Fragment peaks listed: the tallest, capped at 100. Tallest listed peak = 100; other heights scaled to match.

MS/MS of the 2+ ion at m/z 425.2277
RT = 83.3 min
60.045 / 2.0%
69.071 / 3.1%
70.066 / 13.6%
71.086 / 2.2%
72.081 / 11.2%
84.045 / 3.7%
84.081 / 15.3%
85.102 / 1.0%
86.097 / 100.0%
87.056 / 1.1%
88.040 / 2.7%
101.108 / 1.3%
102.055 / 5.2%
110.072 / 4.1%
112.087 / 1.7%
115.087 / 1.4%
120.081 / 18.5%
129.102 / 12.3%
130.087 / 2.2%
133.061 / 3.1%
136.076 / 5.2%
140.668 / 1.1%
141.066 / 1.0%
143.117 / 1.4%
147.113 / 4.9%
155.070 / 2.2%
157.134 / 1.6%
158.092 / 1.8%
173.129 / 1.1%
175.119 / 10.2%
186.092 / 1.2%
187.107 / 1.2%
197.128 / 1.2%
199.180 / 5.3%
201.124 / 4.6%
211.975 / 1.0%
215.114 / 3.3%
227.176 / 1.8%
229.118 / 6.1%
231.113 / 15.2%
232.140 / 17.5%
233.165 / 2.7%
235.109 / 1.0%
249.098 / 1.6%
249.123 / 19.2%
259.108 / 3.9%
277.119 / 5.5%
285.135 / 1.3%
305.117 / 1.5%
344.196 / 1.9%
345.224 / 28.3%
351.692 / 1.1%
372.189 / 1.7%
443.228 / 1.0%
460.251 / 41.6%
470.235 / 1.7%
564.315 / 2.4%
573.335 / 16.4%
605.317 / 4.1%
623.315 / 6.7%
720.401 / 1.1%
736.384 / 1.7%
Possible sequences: {"EFIDIGR": "99%"}
Intensity explained: 67%; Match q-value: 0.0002; Neutral mass: 848.441 Da; Residues whose order the peaks leave open: none
Interpreted peaks:
immonium E-H2O	84.045
immonium L/I	86.097
immonium D	88.040
a(1)	102.055
immonium R-NH3	112.087
immonium F	120.081
y(1)-NH3	158.092
y(1)	175.119
int. ID-CO	201.124
y(2)-NH3	215.114
int. ID	229.118
y(2)	232.140
a(2)	249.123
b(2)-H2O	259.108
b(2)	277.119
y(3)	345.224
b(3)-H2O	372.189
y(4)-NH3	443.228
y(4)	460.251
y(5)	573.335
y(6)	720.401

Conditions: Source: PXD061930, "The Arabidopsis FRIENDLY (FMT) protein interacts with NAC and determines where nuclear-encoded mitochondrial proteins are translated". Organism: Arabidopsis thaliana. The study asks which proteins are near the Arabidopsis FRIENDLY (FMT) protein during translation, using TurboID proximity labelling. Seedlings expressing Turbo-FMT or the Turbo-YFP control were labelled with biotin, with or without prior cycloheximide to block translation. Biotinylated proteins were purified and identified by LC-MS/MS. Sample conditions: material: seedlings; time: 8 days growth, 6 h biotin labelling; medium: liquid medium; extract: streptavidin-purified biotinylated proteins, on-bead trypsin digest. The peptides result from digestion with trypsin. Acquisition instrument: Q Exactive Plus.